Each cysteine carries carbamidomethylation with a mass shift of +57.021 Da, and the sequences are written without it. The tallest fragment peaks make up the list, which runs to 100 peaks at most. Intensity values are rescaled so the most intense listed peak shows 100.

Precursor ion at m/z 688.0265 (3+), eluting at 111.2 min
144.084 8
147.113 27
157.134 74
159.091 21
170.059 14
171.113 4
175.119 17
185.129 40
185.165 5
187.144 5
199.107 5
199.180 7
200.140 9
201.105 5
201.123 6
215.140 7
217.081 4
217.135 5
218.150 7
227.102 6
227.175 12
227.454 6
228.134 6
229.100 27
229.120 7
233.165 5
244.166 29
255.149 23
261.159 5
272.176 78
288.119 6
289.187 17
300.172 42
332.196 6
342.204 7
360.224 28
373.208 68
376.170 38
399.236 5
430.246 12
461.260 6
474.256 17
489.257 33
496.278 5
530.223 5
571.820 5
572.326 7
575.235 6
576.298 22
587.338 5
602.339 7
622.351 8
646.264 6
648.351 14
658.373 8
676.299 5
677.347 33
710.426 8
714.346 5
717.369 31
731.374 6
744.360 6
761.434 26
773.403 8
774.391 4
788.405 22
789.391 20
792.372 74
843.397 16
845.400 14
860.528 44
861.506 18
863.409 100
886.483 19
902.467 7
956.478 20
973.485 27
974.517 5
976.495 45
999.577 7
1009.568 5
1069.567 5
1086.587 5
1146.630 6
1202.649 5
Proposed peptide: ALFGDNLELLLADTSEAAAK (almost certain, 99%)
Mods: none
Precursor mass error: -2.6 ppm
Intensity explained: 41%
Source protein: Putative alanine dehydrogenase (MXAN_7463, Q1CVK6)
Location: 149-168
Species: Myxococcus xanthus
Neutral mass: 2061.058 Da
Stretches of unproven order: A1-L2, G4-L7, E8-L10, S15-E16
Fragment assignments: y(1) +K (147.113) | y(2) +A (218.150) | y(3) +A (289.187) | y(4) +A (360.224) | y(6) +SE (576.298) | y(7) +T (677.347) | y(8) +D (792.372) | y(9) +A (863.409) | y(10) +L (976.495) | b(2) +AL (185.129) | b(3) +F (332.196) | b(7) (731.374) | b(10) +ELL (1086.587) | y(2)-H2O (200.140) | y(2)-NH3 (201.123) | y(9)-H2O (845.400) | b(7)-NH3 (714.346) | b(8)-NH3 (843.397) | b(9)-NH3 (956.478) | a(2) (157.134) | internal LL-CO (199.180) | internal DT (217.081) | internal LL (227.175) | internal NL (228.134) | internal LF-CO (233.165) | internal LF (261.159) | internal ADT (288.119)

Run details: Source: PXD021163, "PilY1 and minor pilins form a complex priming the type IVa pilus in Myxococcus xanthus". Species: Myxococcus xanthus DK 1622. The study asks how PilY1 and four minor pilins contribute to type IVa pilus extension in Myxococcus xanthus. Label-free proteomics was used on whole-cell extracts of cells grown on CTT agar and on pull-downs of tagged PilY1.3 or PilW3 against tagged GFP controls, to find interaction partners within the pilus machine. The protease used was trypsin. Acquisition was done on Q Exactive.